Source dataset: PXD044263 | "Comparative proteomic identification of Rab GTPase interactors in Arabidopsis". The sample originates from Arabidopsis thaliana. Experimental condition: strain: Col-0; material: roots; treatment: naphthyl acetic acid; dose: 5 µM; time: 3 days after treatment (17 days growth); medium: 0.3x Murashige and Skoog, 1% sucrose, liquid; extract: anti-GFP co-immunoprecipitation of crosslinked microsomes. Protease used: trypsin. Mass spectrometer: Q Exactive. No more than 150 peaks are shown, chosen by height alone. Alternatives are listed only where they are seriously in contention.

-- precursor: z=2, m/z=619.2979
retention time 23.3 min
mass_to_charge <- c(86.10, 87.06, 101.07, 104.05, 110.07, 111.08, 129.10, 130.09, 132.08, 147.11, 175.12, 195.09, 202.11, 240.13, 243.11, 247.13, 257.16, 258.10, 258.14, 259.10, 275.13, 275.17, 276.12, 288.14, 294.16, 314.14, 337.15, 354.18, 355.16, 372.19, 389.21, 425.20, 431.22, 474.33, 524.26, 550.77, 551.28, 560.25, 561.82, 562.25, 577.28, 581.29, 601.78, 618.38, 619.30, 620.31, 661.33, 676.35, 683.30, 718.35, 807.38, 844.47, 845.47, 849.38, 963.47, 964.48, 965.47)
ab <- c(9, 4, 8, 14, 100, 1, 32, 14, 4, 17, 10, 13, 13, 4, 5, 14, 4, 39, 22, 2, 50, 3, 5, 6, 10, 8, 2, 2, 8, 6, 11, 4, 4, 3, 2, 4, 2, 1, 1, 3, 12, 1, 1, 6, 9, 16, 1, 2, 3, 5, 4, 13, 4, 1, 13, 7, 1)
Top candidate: HHGVMVGMNQK [secure, 99%]
PTMs: none; Calculated mass: 1236.5856 Da; Explained intensity: 73%; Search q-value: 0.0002; Precursor neutral mass: 1236.581 Da; Stretches of unproven order: G3-V4
Annotated peaks: 87.06 imm. N, 101.07 imm. Q, 104.05 imm. M, 110.07 imm. H, 111.08 imm. H M+1, 129.10 y1-H2O, 130.09 y1-NH3, 147.11 y1, 195.09 internal-HG, 243.11 internal-NQ, 247.13 a2, 257.16 y2-H2O, 258.14 y2-NH3, 275.13 b2, 275.17 y2, 288.14 internal-GVM, 294.16 internal-HGV, 314.14 b3-H2O, 372.19 y3-NH3, 389.21 y3, 425.20 b8²⁺, 431.22 b4, 550.77 y10²⁺, 551.28 y10²⁺ M+1, 560.25 y5-NH3, 562.25 b5, 577.28 y5, 619.30 p²⁺, 661.33 b6, 676.35 y6, 718.35 b7, 807.38 y7, 849.38 b8, 963.47 y9, 964.48 y9 M+1